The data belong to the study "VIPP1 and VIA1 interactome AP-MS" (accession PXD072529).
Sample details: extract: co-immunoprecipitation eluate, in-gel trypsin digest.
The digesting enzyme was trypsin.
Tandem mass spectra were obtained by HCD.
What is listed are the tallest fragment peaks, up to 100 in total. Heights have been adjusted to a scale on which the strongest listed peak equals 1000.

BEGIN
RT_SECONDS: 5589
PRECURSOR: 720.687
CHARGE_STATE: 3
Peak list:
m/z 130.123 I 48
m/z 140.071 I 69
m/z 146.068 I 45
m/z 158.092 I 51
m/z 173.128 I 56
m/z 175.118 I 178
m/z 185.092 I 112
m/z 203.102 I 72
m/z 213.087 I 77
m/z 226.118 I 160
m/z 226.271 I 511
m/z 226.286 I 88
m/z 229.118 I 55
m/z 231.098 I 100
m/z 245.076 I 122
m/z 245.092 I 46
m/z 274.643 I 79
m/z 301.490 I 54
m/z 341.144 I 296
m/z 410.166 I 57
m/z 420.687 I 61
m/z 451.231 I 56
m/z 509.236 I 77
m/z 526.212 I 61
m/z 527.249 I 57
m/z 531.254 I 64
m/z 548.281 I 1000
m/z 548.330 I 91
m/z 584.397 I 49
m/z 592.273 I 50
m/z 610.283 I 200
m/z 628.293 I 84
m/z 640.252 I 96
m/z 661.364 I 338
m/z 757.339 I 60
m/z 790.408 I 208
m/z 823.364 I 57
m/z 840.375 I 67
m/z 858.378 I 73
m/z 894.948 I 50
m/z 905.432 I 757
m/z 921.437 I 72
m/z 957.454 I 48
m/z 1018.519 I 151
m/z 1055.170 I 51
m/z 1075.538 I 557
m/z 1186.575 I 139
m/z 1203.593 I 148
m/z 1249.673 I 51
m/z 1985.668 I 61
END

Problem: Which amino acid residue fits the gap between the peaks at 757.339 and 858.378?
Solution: The distance between the peaks is 101.039, which fits the residue mass of threonine (T), 101.048.

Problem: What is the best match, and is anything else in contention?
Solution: ETPQDSVTVQGIDEIPFER
P(correct): 98%

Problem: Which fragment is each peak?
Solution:
| m/z | ion |
|---|---|
| 175.118 | y1 |
| 451.231 | y3 |
| 226.118 | y3^2+ |
| 548.281 | y4 |
| 274.643 | y4^2+ |
| 661.364 | y5 |
| 790.408 | y6 |
| 905.432 | y7 |
| 1018.519 | y8 |
| 1075.538 | y9 |
| 1203.593 | y10 |
| 231.098 | b2 |
| 757.339 | b7 |
| 858.378 | b8 |
| 957.454 | b9 |
| 158.092 | y1-NH3 |
| 531.254 | y4-NH3 |
| 1186.575 | y10-NH3 |
| 213.087 | b2-H2O |
| 640.252 | b6-H2O |
| 840.375 | b8-H2O |
| 203.102 | a2 |
| 229.118 | ID internal |
| 245.076 | DE internal |
| 341.144 | PQD internal |
| 628.293 | PQDSVT internal |

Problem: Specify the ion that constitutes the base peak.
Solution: The ion y4 gives the peak at m/z 548.281; it corresponds to the last 4 residues (PFER), charge 1+.

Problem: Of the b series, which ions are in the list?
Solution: b2, b7, b8 and b9.

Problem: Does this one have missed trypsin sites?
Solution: Missed cleavages: none.